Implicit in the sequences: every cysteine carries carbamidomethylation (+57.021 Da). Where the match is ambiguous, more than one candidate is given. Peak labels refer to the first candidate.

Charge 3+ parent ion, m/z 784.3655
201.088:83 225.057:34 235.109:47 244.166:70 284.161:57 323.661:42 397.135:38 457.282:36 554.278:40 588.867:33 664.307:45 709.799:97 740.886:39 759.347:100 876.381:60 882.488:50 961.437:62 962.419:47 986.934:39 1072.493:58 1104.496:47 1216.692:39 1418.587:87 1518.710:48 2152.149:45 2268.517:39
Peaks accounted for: 554.278: y5 | 1072.493: y10 | 1418.587: y13 | 709.799: y13(2+) | 876.381: y16(2+) | 961.437: y18(2+) | 284.161: b3-H2O | 235.109: YA internal
Proposed peptide: TSIQGLYAVGECSCTGIHGANR - probable, 90%
Modifications: only the fixed ones
Elemental formula: C96H155N31O34S2
Calculated mass: 2350.0794 Da
Share of listed intensity explained: 37%
Bond coverage: 5 of 21
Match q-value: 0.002
Source protein: L-aspartate oxidase (nadB, O66973)
Residues: 346-367
Species: Aquifex aeolicus
Order not shown by the fragments: T1-Q4, G5-L6, Y7-V9, G10-C12, S13-I17, H18-R22

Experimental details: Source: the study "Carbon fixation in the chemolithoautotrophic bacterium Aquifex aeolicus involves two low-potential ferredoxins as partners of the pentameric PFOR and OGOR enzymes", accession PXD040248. The origin of the sample is Aquifex aeolicus. Sample conditions: strain: VF5; material: cells; medium: SME mineral medium with H2/CO2 and thiosulfate; time: late exponential phase; extract: soluble fraction. The protease used was trypsin. Fragment spectra were generated by HCD and measured on Q Exactive.